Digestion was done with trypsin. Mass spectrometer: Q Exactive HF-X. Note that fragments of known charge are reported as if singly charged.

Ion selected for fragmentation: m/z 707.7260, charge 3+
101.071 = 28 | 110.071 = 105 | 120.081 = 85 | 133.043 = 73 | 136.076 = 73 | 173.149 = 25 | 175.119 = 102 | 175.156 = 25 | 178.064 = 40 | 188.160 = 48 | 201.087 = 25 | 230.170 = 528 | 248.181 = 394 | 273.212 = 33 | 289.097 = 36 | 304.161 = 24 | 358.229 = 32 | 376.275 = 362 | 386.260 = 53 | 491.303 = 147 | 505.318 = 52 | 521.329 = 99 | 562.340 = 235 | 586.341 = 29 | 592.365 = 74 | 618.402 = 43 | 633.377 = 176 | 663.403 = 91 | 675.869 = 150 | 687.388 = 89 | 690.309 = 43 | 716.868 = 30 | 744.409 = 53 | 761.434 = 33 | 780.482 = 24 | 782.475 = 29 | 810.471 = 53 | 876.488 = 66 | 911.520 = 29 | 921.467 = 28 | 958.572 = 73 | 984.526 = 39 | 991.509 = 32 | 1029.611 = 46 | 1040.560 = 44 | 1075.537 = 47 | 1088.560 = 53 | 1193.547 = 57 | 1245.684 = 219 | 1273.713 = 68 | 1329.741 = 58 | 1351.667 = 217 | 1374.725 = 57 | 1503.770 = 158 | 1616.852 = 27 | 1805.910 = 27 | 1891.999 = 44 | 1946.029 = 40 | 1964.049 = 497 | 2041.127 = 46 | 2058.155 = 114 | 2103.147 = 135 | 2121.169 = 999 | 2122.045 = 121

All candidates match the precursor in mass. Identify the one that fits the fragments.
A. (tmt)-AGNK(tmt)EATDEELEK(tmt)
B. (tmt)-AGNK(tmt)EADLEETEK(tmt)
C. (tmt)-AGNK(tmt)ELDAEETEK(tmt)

A. In terms of matched b and y ions, the counts are 12 for A, 6 for B and 5 for C.

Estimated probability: 0.99
Peak assignments:
376.275,y1
505.318,y2
618.402,y3
876.488,y5
991.509,y6
358.229,b2
958.572,b5
1029.611,b6
1245.684,b8
1374.725,b9
1503.770,b10
1616.852,b11
1075.537,y7-NH3
273.212,a1
2121.169,precursor
230.170,intact tag